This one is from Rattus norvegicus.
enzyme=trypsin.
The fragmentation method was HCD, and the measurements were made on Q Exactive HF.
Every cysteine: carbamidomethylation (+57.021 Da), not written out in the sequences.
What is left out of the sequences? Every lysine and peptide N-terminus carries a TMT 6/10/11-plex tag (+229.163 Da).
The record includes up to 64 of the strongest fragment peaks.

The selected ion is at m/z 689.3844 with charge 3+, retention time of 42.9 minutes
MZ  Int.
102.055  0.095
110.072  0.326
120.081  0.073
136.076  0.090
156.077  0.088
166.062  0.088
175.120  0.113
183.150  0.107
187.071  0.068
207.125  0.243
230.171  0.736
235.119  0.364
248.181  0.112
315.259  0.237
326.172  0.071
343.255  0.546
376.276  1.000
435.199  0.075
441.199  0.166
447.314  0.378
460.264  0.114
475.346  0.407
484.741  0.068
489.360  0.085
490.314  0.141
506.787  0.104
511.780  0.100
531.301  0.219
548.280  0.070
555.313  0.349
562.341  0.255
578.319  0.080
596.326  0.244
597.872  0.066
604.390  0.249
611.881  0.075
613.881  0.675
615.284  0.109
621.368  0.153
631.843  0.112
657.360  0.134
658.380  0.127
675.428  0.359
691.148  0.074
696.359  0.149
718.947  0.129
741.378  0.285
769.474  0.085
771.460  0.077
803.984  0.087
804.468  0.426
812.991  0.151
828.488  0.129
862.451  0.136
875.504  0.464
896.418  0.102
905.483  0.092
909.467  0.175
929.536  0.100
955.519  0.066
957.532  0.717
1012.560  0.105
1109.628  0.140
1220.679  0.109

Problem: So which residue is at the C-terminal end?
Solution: It is lysine (K).

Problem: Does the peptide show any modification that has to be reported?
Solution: No reportable modification.

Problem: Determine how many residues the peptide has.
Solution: 15 residues.

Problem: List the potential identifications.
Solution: {"IPMSLGEPHAELDAK": "99%"}

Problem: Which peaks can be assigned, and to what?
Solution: y1 (376.276), y2 (447.314), y3 (562.341), y4 (675.428), y5 (804.468), y6 (875.504), y7 (1012.560), y7^2 (506.787), y8 (1109.628), y8^2 (555.313), y14^2 (862.451), b1 (343.255), b4 (658.380), b5 (771.460), b6 (828.488), b7 (957.532), b9^2 (596.326), b10^2 (631.843), b11^2 (696.359), a1 (315.259), a7 (929.536), int(GE) (187.071), int(PH-CO) (207.125), int(PH) (235.119), int(EPHA) (435.199), int(PHAEL) (548.280), int(PMSLGE) (615.284), immonium E (102.055), immonium H (110.072), cleaved tag (230.171)
Probably mixed in: FSGGYPALM[Oxidation]DCMNK [z=3] - b4 (578.319), b5 (741.378), y5 (896.418), b7 (909.467)